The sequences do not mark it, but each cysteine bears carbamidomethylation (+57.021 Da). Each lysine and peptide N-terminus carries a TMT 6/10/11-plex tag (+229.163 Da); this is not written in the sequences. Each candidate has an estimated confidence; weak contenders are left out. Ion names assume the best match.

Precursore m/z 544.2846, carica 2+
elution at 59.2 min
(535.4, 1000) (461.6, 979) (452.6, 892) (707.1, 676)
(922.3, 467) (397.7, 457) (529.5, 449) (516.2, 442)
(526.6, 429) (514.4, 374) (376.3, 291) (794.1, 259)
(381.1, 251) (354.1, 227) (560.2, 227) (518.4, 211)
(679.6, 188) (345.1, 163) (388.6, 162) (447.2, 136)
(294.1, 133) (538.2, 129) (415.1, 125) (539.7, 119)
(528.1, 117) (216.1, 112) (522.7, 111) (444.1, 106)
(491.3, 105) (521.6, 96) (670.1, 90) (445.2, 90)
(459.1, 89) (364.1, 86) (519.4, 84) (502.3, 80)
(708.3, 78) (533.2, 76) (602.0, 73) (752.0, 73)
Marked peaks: {"y2": 294.1, "y3": 381.1, "b2": 459.1, "y4": 528.1, "precursor-H2O 2+": 535.4, "b3": 560.2, "b4": 707.1, "b4 isotope": 708.3, "b5": 794.1, "b6": 922.3}
Proposed peptide: QTTFSQF
Probability: 98%
Elemental formula: C47[13C]4H75N10[15N]O15 | Calculated mass: 1086.5549 Da | Precursor error: -0.2 ppm | Protein match: SLIT and NTRK-like protein 5 (Slitrk5, Q810B7) | Position in protein: 951-957 | Neutral mass: 1086.555 Da | Order not shown by the fragments: Q1-T2

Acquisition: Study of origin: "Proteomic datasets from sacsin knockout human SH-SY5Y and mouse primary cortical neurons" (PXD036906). Organism of origin: Mus musculus. Digested with trypsin. Spectra were acquired by CID fragmentation. Fragments were measured at unit resolution, so match them within 0.5 m/z.